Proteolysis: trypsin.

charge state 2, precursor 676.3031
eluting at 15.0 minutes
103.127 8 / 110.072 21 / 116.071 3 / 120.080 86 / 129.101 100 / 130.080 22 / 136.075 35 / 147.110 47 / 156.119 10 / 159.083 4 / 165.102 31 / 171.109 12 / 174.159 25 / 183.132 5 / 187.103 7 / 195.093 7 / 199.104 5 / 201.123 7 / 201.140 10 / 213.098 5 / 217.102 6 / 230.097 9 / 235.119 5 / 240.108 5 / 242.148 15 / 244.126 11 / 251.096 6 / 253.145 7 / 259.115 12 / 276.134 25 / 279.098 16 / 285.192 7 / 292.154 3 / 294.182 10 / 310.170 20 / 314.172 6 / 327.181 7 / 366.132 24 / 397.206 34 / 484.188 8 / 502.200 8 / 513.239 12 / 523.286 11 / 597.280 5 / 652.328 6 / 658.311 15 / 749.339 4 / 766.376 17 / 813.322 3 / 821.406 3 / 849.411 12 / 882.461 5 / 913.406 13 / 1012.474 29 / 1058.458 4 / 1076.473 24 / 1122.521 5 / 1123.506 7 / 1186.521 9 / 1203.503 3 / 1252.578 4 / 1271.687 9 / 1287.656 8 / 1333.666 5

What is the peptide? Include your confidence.
FQYM[Oxidation]NETQFK [firm]

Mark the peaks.
129.101: y1-H2O | 120.080: immonium F | 136.075: immonium Y | 1012.474: y8-CH4SO | 276.134: b2 | 1076.473: y8 | 766.376: y6 | 913.406: y7 | 849.411: y7-CH4SO | 523.286: y4 | 294.182: y2 | 1186.521: y9-H2O | 652.328: y5 | 1058.458: y8-H2O | 749.339: y6-NH3

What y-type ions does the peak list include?
y2, y4, y5, y6, y7 and y8.

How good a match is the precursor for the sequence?
From the calculated m/z, 676.3030, an error of +0.2 ppm follows.